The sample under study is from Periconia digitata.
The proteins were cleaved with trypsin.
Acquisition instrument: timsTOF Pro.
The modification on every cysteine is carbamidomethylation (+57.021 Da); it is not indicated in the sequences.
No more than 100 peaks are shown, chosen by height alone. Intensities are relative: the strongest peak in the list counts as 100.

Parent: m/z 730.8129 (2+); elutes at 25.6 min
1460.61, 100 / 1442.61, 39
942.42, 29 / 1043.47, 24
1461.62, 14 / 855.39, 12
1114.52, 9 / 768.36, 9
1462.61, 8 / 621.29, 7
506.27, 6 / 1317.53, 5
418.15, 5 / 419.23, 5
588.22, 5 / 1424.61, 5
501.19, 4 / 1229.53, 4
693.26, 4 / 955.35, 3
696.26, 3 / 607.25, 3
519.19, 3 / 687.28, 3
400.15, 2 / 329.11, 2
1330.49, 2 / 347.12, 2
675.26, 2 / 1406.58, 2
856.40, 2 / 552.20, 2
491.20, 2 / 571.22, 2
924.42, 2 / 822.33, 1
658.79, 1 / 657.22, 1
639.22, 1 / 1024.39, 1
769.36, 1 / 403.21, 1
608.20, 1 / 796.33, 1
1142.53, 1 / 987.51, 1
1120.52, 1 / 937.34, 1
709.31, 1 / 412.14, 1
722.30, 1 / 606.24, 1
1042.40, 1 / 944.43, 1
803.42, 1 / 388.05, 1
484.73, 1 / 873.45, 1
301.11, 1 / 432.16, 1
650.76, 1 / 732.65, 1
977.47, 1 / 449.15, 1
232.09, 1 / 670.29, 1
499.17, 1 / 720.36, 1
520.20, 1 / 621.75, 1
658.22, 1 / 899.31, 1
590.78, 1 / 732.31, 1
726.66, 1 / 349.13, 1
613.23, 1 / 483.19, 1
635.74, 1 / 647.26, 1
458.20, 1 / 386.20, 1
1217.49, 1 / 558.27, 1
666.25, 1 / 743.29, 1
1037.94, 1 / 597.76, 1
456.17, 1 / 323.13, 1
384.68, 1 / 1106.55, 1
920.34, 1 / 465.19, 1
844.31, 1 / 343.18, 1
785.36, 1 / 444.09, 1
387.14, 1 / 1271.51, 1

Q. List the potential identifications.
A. SGSDATSSFDSPFR (99%)

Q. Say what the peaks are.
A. 329.11 [b4-H2O]; 347.12 [b4]; 400.15 [b5-H2O]; 418.15 [b5]; 419.23 [y3]; 501.19 [b6-H2O]; 506.27 [y4]; 588.22 [b7-H2O]; 621.29 [y5]; 658.79 [y12++]; 675.26 [b8-H2O]; 693.26 [b8]; 722.30 [p-NH3++]; 768.36 [y6]; 769.36 [y6 M+1]; 822.33 [b9-H2O]; 855.39 [y7]; 856.40 [y7 M+1]; 924.42 [y8-H2O]; 937.34 [b10-H2O]; 942.42 [y8]; 955.35 [b10]; 1024.39 [b11-H2O]; 1042.40 [b11]; 1043.47 [y9]; 1114.52 [y10]; 1229.53 [y11]; 1460.61 [p]; 1461.62 [p M+1]; 1462.61 [p M+2]

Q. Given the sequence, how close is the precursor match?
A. Calc. m/z 730.8181, error -7.0 ppm.

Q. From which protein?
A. Cytochrome b-c1 complex subunit Rieske, mitochondrial (PDIGIT_LOCUS1940, A0A9W4U4J9), residues 36 to 49.

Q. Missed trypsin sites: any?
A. Missed sites: 0.

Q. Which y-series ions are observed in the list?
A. y3, y4, y5, y6, y7, y8, y9, y10, y11 and y12.